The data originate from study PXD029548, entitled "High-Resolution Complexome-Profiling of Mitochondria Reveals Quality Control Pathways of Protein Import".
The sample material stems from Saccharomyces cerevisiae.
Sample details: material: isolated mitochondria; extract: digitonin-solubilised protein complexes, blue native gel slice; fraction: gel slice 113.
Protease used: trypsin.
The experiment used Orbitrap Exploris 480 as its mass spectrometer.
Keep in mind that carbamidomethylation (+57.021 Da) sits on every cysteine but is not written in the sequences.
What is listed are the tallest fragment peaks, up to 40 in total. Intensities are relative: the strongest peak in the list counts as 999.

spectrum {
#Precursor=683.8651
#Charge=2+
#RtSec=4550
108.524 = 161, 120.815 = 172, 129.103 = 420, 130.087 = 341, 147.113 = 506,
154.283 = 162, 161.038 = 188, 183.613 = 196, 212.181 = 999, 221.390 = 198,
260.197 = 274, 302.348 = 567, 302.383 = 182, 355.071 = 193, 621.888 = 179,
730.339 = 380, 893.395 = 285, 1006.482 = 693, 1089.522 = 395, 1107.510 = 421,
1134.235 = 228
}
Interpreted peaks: 147.11 y1 +K; 260.20 y2 +L; 730.34 b6; 893.40 b7 +Y; 1006.48 b8 +I; 1107.51 b9 +T; 129.10 y1-18; 130.09 y1-17; 1089.52 b9-18
Suggested sequence: [Formyl]-STLDREYITLK - 0.85
Formula: C60H99N15O21
Monoisotopic mass: 1365.7140 Da
Precursor error: +1.2 ppm
Intensity explained: 52%
Cleavages seen: 5 of 10
Protein's organism: Saccharomyces cerevisiae
Precursor neutral mass: 1365.716 Da